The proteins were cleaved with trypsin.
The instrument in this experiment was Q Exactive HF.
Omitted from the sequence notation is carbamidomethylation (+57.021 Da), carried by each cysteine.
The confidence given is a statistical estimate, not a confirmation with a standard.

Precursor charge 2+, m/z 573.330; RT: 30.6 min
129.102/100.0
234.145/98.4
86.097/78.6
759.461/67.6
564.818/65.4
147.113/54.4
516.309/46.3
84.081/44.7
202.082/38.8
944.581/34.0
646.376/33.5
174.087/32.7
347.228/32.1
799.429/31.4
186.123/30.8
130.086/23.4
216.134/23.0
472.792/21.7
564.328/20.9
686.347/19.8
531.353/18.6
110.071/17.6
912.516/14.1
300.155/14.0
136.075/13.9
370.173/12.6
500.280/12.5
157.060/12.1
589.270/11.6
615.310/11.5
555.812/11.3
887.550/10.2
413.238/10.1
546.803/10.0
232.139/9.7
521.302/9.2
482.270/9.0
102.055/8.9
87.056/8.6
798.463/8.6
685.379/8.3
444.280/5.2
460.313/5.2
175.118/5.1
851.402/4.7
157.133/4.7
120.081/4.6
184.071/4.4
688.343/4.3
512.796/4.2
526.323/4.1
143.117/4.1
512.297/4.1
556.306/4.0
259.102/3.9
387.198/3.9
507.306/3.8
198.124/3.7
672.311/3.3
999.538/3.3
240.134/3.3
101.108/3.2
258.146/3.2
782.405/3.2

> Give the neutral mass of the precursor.
The expression (m/z − 1.00728) × 2 evaluates to 1144.645 Da.

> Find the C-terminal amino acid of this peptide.
Lysine (K).

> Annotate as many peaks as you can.
84.08 (imm K-NH3), 86.10 (imm L/I), 87.06 (a1), 101.11 (imm K), 129.10 (y1-H2O), 130.09 (y1-NH3), 147.11 (y1), 174.09 (a2), 184.07 (b2-H2O), 186.12 (internal GK), 202.08 (b2), 216.13 (y2-H2O), 234.15 (y2), 259.10 (b3), 300.16 (internal LDA), 347.23 (y3), 370.17 (b4-NH3), 387.20 (b4), 413.24 (internal LDAL), 444.28 (y8++), 460.31 (y4), 472.79 (y9++), 482.27 (b5-H2O), 500.28 (b5), 507.31 (y10-H2O++), 516.31 (y10++), 531.35 (y5), 564.33 (prec-H2O++), 564.82 (prec-NH3++), 615.31 (b6), 646.38 (y6), 686.35 (b7), 759.46 (y7), 782.41 (b8-NH3), 799.43 (b8), 887.55 (y8), 912.52 (b9), 944.58 (y9), 999.54 (b10)

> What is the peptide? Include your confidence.
1. NSGKLDALISK, probability 0.99